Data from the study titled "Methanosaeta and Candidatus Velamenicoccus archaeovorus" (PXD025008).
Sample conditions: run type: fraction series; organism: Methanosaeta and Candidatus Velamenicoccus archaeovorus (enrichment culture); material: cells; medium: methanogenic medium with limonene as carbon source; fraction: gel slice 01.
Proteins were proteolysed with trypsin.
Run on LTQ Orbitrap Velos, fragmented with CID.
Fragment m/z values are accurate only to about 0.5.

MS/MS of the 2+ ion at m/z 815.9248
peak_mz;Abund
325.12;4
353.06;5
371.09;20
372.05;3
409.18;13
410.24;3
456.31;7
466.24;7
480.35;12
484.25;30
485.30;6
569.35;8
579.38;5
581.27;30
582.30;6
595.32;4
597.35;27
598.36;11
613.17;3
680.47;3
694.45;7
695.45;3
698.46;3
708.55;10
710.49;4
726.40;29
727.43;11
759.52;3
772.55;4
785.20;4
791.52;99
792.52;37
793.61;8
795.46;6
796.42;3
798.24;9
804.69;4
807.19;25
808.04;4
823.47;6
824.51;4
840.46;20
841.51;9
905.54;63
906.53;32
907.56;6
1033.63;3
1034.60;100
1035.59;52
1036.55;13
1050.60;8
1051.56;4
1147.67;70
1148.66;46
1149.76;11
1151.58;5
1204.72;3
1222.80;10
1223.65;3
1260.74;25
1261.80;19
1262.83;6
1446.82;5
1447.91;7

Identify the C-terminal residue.
R = arginine.

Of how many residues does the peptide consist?
A total of 15 residues.

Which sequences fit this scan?
PSGEIIENPITASFR (high, 99%)

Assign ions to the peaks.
{"353.06": "b4-H2O", "371.09": "b4", "372.05": "b4 isotope", "409.18": "y3", "410.24": "y3 isotope", "456.31": "a5", "466.24": "b5-H2O", "480.35": "y4", "484.25": "b5", "485.30": "b5 isotope", "569.35": "a6", "579.38": "b6-H2O", "581.27": "y5", "582.30": "y5 isotope", "597.35": "b6", "598.36": "b6 isotope", "694.45": "y6", "698.46": "a7", "708.55": "b7-H2O", "726.40": "b7", "727.43": "b7 isotope", "791.52": "y7", "792.52": "y7 isotope", "807.19": "parent-H2O++", "823.47": "b8-NH3", "840.46": "b8", "841.51": "b8 isotope", "905.54": "y8", "906.53": "y8 isotope", "1033.63": "b10-NH3", "1034.60": "y9", "1035.59": "y9 isotope", "1050.60": "b10", "1051.56": "b10 isotope", "1147.67": "y10", "1148.66": "y10 isotope", "1151.58": "b11", "1204.72": "b12-H2O", "1222.80": "b12", "1223.65": "b12 isotope", "1260.74": "y11", "1261.80": "y11 isotope", "1446.82": "y13"}

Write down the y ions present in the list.
y3, y4, y5, y6, y7, y8, y9, y10, y11 and y13.

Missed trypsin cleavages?
None were missed.

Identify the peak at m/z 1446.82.
The signal at m/z 1446.82 corresponds to y13, namely the last 13 residues (GEIIENPITASFR), charge 1+.